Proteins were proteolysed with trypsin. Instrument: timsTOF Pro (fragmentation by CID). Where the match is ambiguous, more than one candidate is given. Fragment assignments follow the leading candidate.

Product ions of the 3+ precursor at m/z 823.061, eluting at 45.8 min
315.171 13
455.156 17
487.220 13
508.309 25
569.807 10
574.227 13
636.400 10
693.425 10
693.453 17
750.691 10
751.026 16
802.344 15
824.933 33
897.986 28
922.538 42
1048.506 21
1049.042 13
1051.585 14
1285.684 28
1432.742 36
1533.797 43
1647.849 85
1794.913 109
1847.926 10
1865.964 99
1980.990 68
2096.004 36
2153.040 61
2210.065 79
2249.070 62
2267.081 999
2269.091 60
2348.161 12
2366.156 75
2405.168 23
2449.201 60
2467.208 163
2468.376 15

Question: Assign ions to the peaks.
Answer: y4 508.309; y5 +K 636.400; y6 +G 693.425; y9 +TGA 922.538; y10 +E 1051.585; y11++ +S 569.807; y12 +F 1285.684; y13 +F 1432.742; y14 +T 1533.797; y15 +N 1647.849; y16 +F 1794.913; y17 +A 1865.964; y18 +D 1980.990; y19 +D 2096.004; y19++ 1048.506; y20 +G 2153.040; y21 +G 2210.065; y22 +G 2267.081; y23 +V 2366.156; b4 315.171; b6 +GD 487.220; y17-H2O 1847.926; y22-H2O 2249.070; y23-H2O 2348.161; b9-H2O 802.344; precursor 2467.208

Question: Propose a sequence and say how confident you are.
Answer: {"TVGGGDDAFNTFFSETGAGKHVPR": "very strong"}

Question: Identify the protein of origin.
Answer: Tubulin alpha-2 chain (TUBA2, B9DGT7), residues 41 to 64 (other genes whose proteins hold it: 2).

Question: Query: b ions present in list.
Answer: b4 and b6.

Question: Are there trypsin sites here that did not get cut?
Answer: The missed-cleavage count is 1, with no cut after K20.